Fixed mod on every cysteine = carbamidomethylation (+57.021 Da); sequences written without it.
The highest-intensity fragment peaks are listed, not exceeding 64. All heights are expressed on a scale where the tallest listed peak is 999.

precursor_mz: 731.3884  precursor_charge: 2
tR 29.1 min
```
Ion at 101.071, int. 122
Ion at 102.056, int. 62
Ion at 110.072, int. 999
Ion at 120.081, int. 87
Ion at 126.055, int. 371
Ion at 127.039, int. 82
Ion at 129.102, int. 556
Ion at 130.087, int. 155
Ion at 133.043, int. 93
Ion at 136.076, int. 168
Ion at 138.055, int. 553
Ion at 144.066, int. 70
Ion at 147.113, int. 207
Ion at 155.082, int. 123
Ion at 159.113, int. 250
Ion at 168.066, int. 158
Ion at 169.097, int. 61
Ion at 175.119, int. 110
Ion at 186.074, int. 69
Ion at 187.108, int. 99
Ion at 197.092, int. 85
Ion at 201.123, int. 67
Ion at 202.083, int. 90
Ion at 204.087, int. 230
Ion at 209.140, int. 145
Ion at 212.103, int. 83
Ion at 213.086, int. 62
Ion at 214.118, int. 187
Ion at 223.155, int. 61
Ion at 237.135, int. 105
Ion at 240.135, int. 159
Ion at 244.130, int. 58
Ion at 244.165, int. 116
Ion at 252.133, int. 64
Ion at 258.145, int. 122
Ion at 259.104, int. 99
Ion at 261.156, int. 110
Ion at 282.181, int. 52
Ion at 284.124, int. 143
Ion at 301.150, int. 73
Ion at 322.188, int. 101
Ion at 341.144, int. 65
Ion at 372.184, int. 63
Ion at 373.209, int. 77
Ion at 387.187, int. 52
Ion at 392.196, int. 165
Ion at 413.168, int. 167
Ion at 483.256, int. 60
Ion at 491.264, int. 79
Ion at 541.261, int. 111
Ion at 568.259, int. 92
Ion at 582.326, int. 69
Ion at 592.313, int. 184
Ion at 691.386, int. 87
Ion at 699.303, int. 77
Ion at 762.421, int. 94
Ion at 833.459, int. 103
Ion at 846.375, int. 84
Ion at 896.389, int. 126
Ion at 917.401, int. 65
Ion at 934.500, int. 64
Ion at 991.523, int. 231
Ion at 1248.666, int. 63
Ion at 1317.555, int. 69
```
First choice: VNSGLGTAAVTVMNK
Chance of being right: 99%
Mods: none | Chemical formula: C61H108N18O21S | Monoisotopic mass: 1460.7657 Da | Error: -2.4 ppm | Bonds covered: 12 of 14 | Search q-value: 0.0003 | Source protein: NADH dehydrogenase [ubiquinone] flavoprotein 1, mitochondrial (M513_10333, A0A085LUY2) | Location: 351-365 | Residues the ladder does not order: V1-N2, G4-L5
Labelled peaks:
129.102	y1-H2O
991.523	y10
147.113	y1
214.118	b2
592.313	y5
392.196	y3
240.135	internal SGL-H2O
130.087	y1-NH3
284.124	b3-NH3
258.145	internal SGL
261.156	y2
833.459	y8
259.104	internal NSG
762.421	y7
691.386	y6
197.092	b2-NH3
491.264	y4
301.150	b3
341.144	b4-NH3
934.500	y9
1248.666	y13
372.184	internal NSGL
244.130	y2-NH3

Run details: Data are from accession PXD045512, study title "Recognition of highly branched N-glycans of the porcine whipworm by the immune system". Taxonomy: Trichuris suis. Enzymatic digestion was performed using trypsin. The instrument in this experiment was Q Exactive.